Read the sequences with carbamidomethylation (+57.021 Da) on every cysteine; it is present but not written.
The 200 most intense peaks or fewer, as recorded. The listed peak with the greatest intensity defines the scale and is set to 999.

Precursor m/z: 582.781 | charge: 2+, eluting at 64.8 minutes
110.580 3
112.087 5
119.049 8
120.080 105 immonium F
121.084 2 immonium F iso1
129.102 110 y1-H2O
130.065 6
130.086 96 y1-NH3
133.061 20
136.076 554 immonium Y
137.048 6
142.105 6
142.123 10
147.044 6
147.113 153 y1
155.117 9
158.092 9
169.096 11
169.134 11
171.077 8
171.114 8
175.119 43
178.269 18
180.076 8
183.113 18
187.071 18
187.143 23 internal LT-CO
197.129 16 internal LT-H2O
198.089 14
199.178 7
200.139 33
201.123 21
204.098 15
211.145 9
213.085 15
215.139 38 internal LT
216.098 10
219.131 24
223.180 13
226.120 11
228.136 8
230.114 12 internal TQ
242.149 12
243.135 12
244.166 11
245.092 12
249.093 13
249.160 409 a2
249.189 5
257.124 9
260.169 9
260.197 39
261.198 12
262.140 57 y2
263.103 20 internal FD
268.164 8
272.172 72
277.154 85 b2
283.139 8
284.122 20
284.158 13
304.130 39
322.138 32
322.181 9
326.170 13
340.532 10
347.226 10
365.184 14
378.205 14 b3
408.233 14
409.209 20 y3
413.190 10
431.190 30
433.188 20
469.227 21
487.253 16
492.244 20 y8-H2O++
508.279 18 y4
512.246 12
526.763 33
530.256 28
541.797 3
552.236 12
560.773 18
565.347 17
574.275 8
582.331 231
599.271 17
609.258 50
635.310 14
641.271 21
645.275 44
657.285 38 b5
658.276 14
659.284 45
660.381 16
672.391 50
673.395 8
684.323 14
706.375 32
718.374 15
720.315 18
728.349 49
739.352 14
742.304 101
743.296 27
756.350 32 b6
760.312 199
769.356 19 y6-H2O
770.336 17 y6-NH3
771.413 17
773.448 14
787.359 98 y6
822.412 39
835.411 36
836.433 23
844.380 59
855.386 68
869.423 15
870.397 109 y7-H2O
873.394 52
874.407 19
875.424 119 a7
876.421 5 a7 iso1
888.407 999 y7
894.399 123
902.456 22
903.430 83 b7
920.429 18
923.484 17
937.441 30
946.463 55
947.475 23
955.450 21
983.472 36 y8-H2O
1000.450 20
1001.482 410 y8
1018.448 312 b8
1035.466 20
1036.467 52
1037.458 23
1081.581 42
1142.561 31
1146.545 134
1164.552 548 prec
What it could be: {"YLTQEVFDK, carrying a sodium ion in place of a proton (+21.982 Da) at an undetermined site": "90%"}
Neutral mass: 1163.547 Da

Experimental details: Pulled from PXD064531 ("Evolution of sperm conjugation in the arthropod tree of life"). Peptides were generated by digestion with trypsin. The instrument used was Orbitrap Fusion Lumos.